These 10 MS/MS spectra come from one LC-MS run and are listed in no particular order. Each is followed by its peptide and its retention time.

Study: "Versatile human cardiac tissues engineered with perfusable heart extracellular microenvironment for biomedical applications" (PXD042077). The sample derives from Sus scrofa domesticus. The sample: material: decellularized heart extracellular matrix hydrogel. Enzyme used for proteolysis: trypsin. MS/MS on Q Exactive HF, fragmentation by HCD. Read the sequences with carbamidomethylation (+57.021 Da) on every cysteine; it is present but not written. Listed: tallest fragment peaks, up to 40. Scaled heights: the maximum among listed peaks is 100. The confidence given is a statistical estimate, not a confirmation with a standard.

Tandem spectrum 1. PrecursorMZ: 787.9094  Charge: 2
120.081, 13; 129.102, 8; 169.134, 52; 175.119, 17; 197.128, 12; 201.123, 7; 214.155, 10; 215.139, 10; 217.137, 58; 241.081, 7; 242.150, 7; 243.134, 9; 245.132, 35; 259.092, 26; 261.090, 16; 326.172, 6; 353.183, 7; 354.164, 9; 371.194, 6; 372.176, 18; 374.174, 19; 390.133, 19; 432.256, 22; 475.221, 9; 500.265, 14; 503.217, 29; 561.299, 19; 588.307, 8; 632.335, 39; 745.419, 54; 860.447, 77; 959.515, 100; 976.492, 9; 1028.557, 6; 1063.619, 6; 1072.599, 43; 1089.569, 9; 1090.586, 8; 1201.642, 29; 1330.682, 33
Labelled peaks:
m/z 175.119: y1
m/z 432.256: y4
m/z 561.299: y5
m/z 632.335: y6
m/z 745.419: y7
m/z 860.447: y8
m/z 959.515: y9
m/z 1072.599: y10
m/z 1201.642: y11
m/z 1330.682: y12
m/z 245.132: b2
m/z 374.174: b3
m/z 503.217: b4
m/z 217.137: a2
m/z 475.221: a4
m/z 215.139: int EI-28
m/z 241.081: int EE-18
m/z 243.134: int EI
m/z 259.092: int EE
m/z 261.090: int ME
m/z 354.164: int EEI-18
m/z 372.176: int EEI
m/z 390.133: int MEE
Top hit: LMEEIVDLAESGIR, 0.99
Recorded at 46.5 min

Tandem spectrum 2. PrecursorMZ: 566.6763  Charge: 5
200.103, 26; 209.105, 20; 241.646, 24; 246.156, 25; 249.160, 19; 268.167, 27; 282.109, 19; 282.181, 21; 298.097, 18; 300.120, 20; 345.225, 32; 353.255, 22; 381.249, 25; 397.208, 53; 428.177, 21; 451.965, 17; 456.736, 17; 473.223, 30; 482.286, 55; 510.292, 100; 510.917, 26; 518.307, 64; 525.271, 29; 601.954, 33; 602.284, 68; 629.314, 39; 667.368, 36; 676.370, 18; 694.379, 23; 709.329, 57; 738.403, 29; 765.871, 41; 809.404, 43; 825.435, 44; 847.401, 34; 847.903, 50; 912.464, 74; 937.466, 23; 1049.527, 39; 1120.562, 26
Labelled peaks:
m/z 246.156: y2
m/z 345.225: y3
m/z 482.286: y4
m/z 241.646: y4^2+
m/z 667.368: y6
m/z 738.403: y7
m/z 825.435: y8
m/z 912.464: y9
m/z 456.736: y9^2+
m/z 1049.527: y10
m/z 525.271: y10^2+
m/z 1120.562: y11
m/z 629.314: y12^2+
m/z 709.329: y13^2+
m/z 473.223: y13^3+
m/z 765.871: y14^2+
m/z 510.917: y14^3+
m/z 847.401: y15^2+
m/z 282.181: b3
m/z 381.249: b4
m/z 510.292: b5
m/z 694.379: b7
m/z 809.404: b8
m/z 937.466: b9
m/z 676.370: b7-18
m/z 353.255: a4
m/z 200.103: int QA
m/z 209.105: int HA
m/z 268.167: int PAV
m/z 282.109: int PSD-18
m/z 298.097: int CH
m/z 300.120: int PSD
m/z 397.208: int PAVE
m/z 428.177: int PSDQ
m/z 847.903: y15^2+ isotope
Top hit: LPAVEPSDQAQYLCHAHSSAGQHVAR, 0.98
Recorded at 31.3 min

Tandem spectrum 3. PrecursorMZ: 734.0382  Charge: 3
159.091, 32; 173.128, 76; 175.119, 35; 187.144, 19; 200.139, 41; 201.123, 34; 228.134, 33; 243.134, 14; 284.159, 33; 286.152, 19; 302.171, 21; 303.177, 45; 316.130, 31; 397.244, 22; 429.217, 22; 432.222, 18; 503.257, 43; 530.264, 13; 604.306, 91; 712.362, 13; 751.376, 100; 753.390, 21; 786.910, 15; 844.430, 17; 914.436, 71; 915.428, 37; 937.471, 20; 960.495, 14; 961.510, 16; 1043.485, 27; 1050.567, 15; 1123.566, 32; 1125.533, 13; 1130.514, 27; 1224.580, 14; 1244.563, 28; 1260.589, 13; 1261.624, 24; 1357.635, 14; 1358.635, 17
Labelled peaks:
m/z 175.119: y1
m/z 303.177: y2
m/z 432.222: y3
m/z 503.257: y4
m/z 604.306: y5
m/z 751.376: y6
m/z 914.436: y7
m/z 1043.485: y8
m/z 1130.514: y9
m/z 1244.563: y10
m/z 1357.635: y11
m/z 201.123: b2
m/z 302.171: b3
m/z 286.152: y2-17
m/z 284.159: b3-18
m/z 397.244: b4-18
m/z 712.362: b6-18
m/z 173.128: a2
m/z 200.139: int IN-28
m/z 228.134: int IN
m/z 243.134: int EL
m/z 316.130: int WE
m/z 429.217: int IWE
m/z 530.264: int TIWE
m/z 159.091: immonium W
m/z 1358.635: y11 isotope
Top hit: TVTIWELINSEYFTAEQR, 0.99
Recorded at 50.0 min

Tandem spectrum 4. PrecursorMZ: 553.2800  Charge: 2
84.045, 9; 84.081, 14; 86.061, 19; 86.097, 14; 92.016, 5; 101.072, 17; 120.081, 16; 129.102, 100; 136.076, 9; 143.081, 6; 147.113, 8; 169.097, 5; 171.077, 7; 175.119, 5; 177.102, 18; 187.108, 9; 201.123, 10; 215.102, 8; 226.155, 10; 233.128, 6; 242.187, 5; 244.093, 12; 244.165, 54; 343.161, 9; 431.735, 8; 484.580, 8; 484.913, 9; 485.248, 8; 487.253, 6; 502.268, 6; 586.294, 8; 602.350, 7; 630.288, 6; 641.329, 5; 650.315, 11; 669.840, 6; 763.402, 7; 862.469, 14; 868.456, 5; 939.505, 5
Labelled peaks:
m/z 147.113: y1
m/z 244.165: y2
m/z 487.253: y4
m/z 650.315: y5
m/z 763.402: y6
m/z 215.102: b2
m/z 343.161: b3
m/z 129.102: y1-18
m/z 226.155: y2-18
m/z 187.108: a2
m/z 84.045: immonium Q-17
m/z 84.081: immonium K-17
m/z 86.097: immonium L/I
m/z 101.072: immonium Q
m/z 136.076: immonium Y
Top hit: VDQLYQDPK, 0.99
Recorded at 30.9 min

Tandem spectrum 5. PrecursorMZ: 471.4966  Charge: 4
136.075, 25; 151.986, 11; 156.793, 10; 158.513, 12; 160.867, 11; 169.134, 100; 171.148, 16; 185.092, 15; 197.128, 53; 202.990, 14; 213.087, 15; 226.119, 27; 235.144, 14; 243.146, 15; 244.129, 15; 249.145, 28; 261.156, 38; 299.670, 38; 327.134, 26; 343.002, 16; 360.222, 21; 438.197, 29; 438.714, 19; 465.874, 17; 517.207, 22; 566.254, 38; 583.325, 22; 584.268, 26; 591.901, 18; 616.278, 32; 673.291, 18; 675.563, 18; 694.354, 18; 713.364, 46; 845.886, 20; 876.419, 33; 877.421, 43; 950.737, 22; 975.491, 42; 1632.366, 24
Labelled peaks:
m/z 261.156: y2
m/z 360.222: y3
m/z 249.145: y4^2+
m/z 299.670: y5^2+
m/z 713.364: y6
m/z 876.419: y7
m/z 438.714: y7^2+
m/z 975.491: y8
m/z 583.325: b5
m/z 243.146: y2-18
m/z 244.129: y2-17
m/z 438.197: b4-17
m/z 694.354: b6-18
m/z 517.207: int YDTH
m/z 584.268: int PDNKE
m/z 136.075: immonium Y
Top hit: KPDNKEPVVYDTHVNK, 0.99
Recorded at 27.0 min

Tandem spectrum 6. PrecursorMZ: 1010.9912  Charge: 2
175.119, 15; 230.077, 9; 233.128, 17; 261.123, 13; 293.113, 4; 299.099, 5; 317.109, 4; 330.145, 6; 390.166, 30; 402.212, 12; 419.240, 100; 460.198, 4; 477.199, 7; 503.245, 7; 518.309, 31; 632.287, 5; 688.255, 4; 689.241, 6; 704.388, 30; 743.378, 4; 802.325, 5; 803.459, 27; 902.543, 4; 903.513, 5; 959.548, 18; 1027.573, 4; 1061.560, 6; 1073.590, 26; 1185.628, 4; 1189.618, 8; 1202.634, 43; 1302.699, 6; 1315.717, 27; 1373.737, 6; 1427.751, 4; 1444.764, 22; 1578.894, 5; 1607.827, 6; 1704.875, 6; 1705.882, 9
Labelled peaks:
m/z 175.119: y1
m/z 419.240: y3
m/z 518.309: y4
m/z 704.388: y5
m/z 803.459: y6
m/z 959.548: y8
m/z 1073.590: y9
m/z 1202.634: y10
m/z 1315.717: y11
m/z 1444.764: y12
m/z 1607.827: y13
m/z 1704.875: y14
m/z 230.077: b2
m/z 317.109: b3
m/z 402.212: y3-17
m/z 299.099: b3-18
m/z 688.255: b6-18
m/z 689.241: b6-17
m/z 802.325: b7-17
m/z 233.128: int PY-28
m/z 261.123: int PY
m/z 293.113: int YE
m/z 390.166: int PYE
m/z 477.199: int SPYE
m/z 1705.882: y14 isotope
Top hit: DNSPYEIENGVVWVPFR, 0.99
Apparently also in the isolation window: FSMLVAAIQSAGLTETLNR, 2+, precursor 1011.54. Ions: y10 1061.560, y11 1189.618, y12 1302.699, y13 1373.737
Recorded at 47.9 min

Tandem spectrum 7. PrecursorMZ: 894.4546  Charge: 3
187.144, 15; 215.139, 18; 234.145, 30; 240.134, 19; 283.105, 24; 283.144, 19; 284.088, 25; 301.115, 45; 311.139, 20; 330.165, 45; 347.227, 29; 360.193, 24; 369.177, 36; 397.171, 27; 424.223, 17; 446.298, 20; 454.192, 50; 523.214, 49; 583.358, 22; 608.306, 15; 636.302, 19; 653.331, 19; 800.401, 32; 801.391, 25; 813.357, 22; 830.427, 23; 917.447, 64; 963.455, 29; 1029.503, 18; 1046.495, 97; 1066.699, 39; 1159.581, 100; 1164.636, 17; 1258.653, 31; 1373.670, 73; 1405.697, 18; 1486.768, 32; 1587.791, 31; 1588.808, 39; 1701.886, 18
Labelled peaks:
m/z 234.145: y2
m/z 347.227: y3
m/z 446.298: y4
m/z 583.358: y5
m/z 830.427: y7
m/z 917.447: y8
m/z 1046.495: y9
m/z 1159.581: y10
m/z 1258.653: y11
m/z 1373.670: y12
m/z 1486.768: y13
m/z 1587.791: y14
m/z 301.115: b3
m/z 215.139: y4-17^2+
m/z 283.105: b3-18
m/z 284.088: b3-17
m/z 397.171: b4-17
m/z 454.192: b5-17
m/z 653.331: b7-18
m/z 800.401: b8-18
m/z 801.391: b8-17
m/z 963.455: b9-18
m/z 1405.697: b13-18
m/z 283.144: int FY-28
m/z 311.139: int FY
m/z 330.165: int TLD
m/z 424.223: int LFY
m/z 1588.808: y14 isotope
Top hit: QGDLGSLFYLTLDVIESSCHVLSK, 0.99
Recorded at 53.9 min

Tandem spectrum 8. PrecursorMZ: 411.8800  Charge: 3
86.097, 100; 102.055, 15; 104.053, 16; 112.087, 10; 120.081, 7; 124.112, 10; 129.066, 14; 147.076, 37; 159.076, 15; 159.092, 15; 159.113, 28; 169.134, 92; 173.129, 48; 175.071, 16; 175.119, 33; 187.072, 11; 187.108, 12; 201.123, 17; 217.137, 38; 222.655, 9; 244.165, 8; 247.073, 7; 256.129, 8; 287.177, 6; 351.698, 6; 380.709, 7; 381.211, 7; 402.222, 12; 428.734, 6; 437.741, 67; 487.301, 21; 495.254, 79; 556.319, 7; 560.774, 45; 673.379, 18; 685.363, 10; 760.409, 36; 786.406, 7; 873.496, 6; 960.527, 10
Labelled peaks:
m/z 175.119: y1
m/z 222.655: y3^2+
m/z 287.177: y4^2+
m/z 351.698: y5^2+
m/z 402.222: y6^2+
m/z 437.741: y7^2+
m/z 495.254: y8^2+
m/z 560.774: y9^2+
m/z 556.319: y4-17
m/z 685.363: y5-17
m/z 786.406: y6-17
m/z 428.734: y7-18^2+
m/z 217.137: a2
m/z 159.076: int DA-28
m/z 187.072: int DA
m/z 247.073: int MD
m/z 86.097: immonium L/I
m/z 102.055: immonium E
m/z 104.053: immonium M
m/z 112.087: immonium R-17
Top hit: LMDATEELRR, 0.99
Apparently also in the isolation window: SSVSLSWSRPK, 3+, precursor 411.89. Ions: b2 175.071, y2 244.165, y4 487.301, y5 673.379, y6 760.409, y7 873.496, y8 960.527
Recorded at 31.7 min

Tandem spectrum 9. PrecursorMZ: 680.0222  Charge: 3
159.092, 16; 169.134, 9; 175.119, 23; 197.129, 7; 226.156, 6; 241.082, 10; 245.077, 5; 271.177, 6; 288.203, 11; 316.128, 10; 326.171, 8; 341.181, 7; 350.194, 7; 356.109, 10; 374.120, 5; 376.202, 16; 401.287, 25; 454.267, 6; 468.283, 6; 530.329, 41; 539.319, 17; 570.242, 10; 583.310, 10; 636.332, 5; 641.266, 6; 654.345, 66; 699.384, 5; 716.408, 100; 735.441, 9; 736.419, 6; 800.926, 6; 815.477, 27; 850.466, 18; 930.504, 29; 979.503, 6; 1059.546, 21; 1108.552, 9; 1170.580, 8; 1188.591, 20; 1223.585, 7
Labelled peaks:
m/z 175.119: y1
m/z 288.203: y2
m/z 401.287: y3
m/z 530.329: y4
m/z 716.408: y5
m/z 815.477: y6
m/z 930.504: y7
m/z 1059.546: y8
m/z 1188.591: y9
m/z 341.181: b3
m/z 454.267: b4
m/z 583.310: b5
m/z 654.345: b6
m/z 376.202: b7^2+
m/z 850.466: b8
m/z 979.503: b9
m/z 1108.552: b10
m/z 1223.585: b11
m/z 271.177: y2-17
m/z 699.384: y5-17
m/z 350.194: y5-17^2+
m/z 1170.580: y9-18
m/z 636.332: b6-18
m/z 169.134: int PV-28
m/z 197.129: int PV
m/z 226.156: int PK
m/z 245.077: int ED
m/z 316.128: int WE
m/z 326.171: int PVE
m/z 356.109: int EED-18
m/z 374.120: int EED
m/z 468.283: int PKLE
m/z 539.319: int PKLEA
m/z 570.242: int PVEED
m/z 159.092: immonium W
Top hit: DPKLEAPVEEDVWEILR, 0.99
Recorded at 45.8 min

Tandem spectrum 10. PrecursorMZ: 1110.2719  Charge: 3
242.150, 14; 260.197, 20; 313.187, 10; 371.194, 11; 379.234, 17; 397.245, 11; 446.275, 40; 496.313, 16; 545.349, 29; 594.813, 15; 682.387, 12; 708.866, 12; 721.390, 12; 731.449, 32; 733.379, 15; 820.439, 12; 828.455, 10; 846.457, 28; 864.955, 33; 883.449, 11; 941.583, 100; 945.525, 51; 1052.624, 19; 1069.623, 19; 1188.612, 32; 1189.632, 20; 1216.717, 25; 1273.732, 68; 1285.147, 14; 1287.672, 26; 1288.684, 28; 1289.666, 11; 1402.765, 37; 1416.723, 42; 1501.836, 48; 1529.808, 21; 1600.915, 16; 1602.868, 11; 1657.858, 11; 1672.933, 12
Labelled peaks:
m/z 260.197: y2
m/z 446.275: y3
m/z 545.349: y4
m/z 731.449: y6
m/z 941.583: y8
m/z 1069.623: y9
m/z 1216.717: y10
m/z 1273.732: y11
m/z 1402.765: y12
m/z 1501.836: y13
m/z 1600.915: y14
m/z 733.379: b7
m/z 846.457: b8
m/z 945.525: b9
m/z 1188.612: b12
m/z 594.813: b12^2+
m/z 1287.672: b13
m/z 1416.723: b14
m/z 708.866: b14^2+
m/z 1529.808: b15
m/z 1657.858: b16
m/z 864.955: b17^2+
m/z 1052.624: y9-17
m/z 828.455: b8-18
m/z 820.439: b16-18^2+
m/z 242.150: int LQ
m/z 313.187: int LQA
m/z 371.194: int ELQ
m/z 397.245: int PISV
m/z 496.313: int PISVV
m/z 1288.684: b13 isotope
Top hit: KLSDTSTLVGDAVELQAVVEGFQPISVVWLK, 0.99
Recorded at 53.0 min